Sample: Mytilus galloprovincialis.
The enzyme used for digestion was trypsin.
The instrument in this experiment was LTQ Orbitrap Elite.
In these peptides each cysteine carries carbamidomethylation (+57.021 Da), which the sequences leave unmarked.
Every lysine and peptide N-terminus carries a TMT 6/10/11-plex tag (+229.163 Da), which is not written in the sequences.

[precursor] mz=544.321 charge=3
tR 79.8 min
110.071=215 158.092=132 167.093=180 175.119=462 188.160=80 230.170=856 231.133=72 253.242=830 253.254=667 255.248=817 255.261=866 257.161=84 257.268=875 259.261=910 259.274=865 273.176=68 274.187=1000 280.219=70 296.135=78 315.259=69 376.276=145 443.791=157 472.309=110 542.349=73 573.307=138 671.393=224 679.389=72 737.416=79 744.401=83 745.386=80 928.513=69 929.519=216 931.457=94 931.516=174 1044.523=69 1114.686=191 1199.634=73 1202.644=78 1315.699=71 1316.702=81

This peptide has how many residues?
Residue count: 10.

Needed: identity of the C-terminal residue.
Arginine, R.

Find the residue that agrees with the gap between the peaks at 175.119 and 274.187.
The difference is 99.068, which corresponds to valine (V), residue mass 99.068.

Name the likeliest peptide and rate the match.
KIGEVEQDVR, 99%

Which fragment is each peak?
{"y1": 175.12, "y2": 274.19, "y6": 745.39, "y9": 1044.52, "b4^2": 443.79, "b6": 1114.69, "b8^2": 679.39, "y1-NH3": 158.09, "y2-NH3": 257.16, "tag ion": 230.17}

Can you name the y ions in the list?
y1, y2, y6 and y9.

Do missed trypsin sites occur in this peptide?
1 skipped, after K1.

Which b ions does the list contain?
b4, b6 and b8.

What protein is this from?
Elongation factor G, mitochondrial (MGAL_10B091594, A0A8B6E8G0), residues 40 to 49.